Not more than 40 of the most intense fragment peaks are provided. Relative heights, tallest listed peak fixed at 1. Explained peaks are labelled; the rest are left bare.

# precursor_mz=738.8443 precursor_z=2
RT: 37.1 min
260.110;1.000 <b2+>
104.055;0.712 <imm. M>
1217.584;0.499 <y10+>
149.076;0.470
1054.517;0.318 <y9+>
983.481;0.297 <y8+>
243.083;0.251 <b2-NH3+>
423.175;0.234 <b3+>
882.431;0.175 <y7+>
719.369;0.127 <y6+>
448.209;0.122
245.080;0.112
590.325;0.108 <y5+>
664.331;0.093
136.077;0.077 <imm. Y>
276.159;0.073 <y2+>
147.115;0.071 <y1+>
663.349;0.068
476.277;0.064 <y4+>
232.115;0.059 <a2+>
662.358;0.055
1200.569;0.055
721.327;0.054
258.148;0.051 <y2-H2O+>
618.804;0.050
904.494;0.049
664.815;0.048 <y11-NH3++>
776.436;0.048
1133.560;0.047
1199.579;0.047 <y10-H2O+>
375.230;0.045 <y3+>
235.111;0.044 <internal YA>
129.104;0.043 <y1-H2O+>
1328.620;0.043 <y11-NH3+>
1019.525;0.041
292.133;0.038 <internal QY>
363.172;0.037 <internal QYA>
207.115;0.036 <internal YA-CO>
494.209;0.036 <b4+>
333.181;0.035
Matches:
  MQYATYENTVEK: almost certain
Modifications: none
Chemical formula: C64H97N15O23S
Cleavages seen: 10 of 11
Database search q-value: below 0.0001

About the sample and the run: Digested with trypsin. Fragmentation was carried out by HCD, with Q Exactive HF-X as the instrument.